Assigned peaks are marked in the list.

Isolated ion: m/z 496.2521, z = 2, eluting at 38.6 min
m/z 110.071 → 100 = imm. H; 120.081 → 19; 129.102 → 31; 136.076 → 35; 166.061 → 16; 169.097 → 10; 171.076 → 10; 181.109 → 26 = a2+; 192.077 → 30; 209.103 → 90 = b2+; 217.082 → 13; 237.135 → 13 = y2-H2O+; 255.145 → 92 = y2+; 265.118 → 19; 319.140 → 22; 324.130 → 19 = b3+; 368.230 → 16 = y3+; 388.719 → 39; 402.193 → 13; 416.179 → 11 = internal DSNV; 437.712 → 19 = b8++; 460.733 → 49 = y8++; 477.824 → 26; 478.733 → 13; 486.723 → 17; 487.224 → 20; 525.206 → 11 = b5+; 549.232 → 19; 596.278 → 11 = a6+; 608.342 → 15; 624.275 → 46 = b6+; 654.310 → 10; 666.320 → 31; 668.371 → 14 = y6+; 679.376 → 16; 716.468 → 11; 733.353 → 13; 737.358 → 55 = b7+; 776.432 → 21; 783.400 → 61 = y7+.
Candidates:
1) AHDSNVLHV (99%)
PTMs: none
Monoisotopic mass: 990.4883 Da
Precursor mass error: +1.4 ppm
Bonds covered: 7 of 8
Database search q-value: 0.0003
Organism: Homo sapiens
Order taken from the database: S4-N5

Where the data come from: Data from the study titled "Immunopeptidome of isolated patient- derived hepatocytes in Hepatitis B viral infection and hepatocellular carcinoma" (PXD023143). Sample species: Homo sapiens. The sample: extract: HLA-I bound peptides (immunoprecipitation). No protease was added before measurement. Peptides were fragmented with HCD and the spectra were recorded on Orbitrap Fusion Lumos.